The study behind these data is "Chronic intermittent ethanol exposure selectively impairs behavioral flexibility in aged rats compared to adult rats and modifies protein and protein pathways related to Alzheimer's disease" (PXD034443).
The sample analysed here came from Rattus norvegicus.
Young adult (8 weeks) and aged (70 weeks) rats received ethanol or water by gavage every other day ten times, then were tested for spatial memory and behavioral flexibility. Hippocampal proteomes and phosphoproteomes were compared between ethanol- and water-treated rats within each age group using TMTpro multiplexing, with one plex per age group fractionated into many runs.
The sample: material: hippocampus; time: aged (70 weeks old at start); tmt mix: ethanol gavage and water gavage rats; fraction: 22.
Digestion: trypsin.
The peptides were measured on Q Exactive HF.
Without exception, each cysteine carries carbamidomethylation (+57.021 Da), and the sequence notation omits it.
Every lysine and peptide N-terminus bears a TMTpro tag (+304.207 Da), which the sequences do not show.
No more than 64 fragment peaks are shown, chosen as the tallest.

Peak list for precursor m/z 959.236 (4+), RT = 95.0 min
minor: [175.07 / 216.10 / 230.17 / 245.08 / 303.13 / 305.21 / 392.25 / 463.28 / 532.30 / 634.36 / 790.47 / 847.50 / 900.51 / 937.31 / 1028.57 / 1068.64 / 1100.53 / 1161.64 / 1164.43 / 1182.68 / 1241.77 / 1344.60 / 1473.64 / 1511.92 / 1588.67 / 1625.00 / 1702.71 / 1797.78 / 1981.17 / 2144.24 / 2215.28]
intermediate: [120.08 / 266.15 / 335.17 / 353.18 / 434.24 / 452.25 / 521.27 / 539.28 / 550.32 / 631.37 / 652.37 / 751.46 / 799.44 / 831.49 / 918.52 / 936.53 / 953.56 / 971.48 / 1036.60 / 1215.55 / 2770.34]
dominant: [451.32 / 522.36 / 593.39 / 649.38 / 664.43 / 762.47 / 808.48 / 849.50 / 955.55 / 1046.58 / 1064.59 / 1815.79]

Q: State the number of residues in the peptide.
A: 32 amino acid residues.

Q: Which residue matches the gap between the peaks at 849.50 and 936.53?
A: The gap equals 87.03 and corresponds to serine (S), which has a residue mass of 87.03.

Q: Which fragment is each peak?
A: 120.08 -> immonium F, 175.07 -> int. SS, 216.10 -> int. SQ, 245.08 -> int. DE, 266.15 -> int. PPA, 303.13 -> int. SSQ, 305.21 -> tag ion, 353.18 -> int. PPAS, 392.25 -> b1, 451.32 -> y1, 452.25 -> int. PPASV, 463.28 -> b2, 522.36 -> y2, 532.30 -> b3-H2O, 539.28 -> int. PPASVS, 550.32 -> b3, 593.39 -> y3, 631.37 -> b4-H2O, 649.38 -> b4, 664.43 -> y4, 751.46 -> y5, 762.47 -> b5, 790.47 -> y6-H2O, 808.48 -> y6, 831.49 -> b6-H2O, 849.50 -> b6, 918.52 -> b7-H2O, 936.53 -> b7, 955.55 -> y7, 1036.60 -> a8, 1046.58 -> b8-H2O, 1064.59 -> b8, 1068.64 -> y8, 1161.64 -> b9, 1182.68 -> y9, 2770.34 -> y24

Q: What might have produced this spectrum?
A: SASVLSSQPPASVSLFGDEDEEDNLFGSAAAK [confident, 99%]

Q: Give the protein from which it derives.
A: WASH complex subunit 2 (Washc2, Q80X08), residues 550 to 581 (shared; other genes: 2).

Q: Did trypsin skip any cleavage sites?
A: Count: 0.

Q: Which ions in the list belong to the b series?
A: b1, b2, b3, b4, b5, b6, b7, b8 and b9.